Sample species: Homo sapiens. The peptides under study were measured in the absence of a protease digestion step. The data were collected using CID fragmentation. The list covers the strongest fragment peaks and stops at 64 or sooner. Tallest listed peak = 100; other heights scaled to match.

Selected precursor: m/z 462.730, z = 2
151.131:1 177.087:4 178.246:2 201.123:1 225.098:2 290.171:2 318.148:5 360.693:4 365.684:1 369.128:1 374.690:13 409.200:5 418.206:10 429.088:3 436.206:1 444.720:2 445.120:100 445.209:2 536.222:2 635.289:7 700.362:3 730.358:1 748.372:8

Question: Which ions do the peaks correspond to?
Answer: y2+ +SA = 177.09, y3+ +I = 290.17, y7+ = 700.36, b2+ +SH = 225.10, b5+ +SSH = 536.22, b6+ +V = 635.29, b6++ = 318.15, b7+ +I = 748.37, b7++ = 374.69, b8++ +S = 418.21, b7-H2O+ = 730.36, b7-H2O++ = 365.68, b8-H2O++ = 409.20

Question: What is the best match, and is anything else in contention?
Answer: SHSSHVISA
P(correct): 99%

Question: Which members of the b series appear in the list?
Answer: b2, b5, b6, b7 and b8.

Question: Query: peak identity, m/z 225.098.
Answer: You are looking at b2+ at m/z 225.098, which corresponds to the first 2 residues (SH), charge 1+.

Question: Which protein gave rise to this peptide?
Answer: Mediator of RNA polymerase II transcription subunit 12 (MED12, Q93074), residues 314 to 322.